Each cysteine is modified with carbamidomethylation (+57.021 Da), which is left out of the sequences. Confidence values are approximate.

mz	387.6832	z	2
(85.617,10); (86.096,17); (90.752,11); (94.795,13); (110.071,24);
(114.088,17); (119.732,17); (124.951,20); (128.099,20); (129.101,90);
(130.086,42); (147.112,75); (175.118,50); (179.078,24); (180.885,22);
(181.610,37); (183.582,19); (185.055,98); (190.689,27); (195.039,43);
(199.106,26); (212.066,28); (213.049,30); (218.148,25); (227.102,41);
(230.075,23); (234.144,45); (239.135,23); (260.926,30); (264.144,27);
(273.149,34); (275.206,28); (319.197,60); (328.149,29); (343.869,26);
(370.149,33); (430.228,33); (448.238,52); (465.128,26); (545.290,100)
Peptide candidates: {"DNPETAK": 0.98}
Modifications: none; Formula: C31H51N9O14; Monoisotopic mass: 773.3555 Da; Precursor error: -4.8 ppm; Bonds covered: 5 of 6; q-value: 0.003; Precursor neutral mass: 773.352 Da; Order not fixed by the main ion series: D1-N2
Interpreted peaks:
m/z 129.10: y1-18
m/z 130.09: y1-17
m/z 147.11: y1
m/z 212.07: b2-18
m/z 213.05: b2-17
m/z 218.15: y2
m/z 230.08: b2
m/z 264.14: y5-18^2
m/z 273.15: y5^2
m/z 319.20: y3
m/z 328.15: int PET
m/z 430.23: y4-18
m/z 448.24: y4
m/z 545.29: y5

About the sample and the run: Proteolysis: trypsin. Fragmentation was carried out by HCD, with Orbitrap Fusion Lumos as the instrument.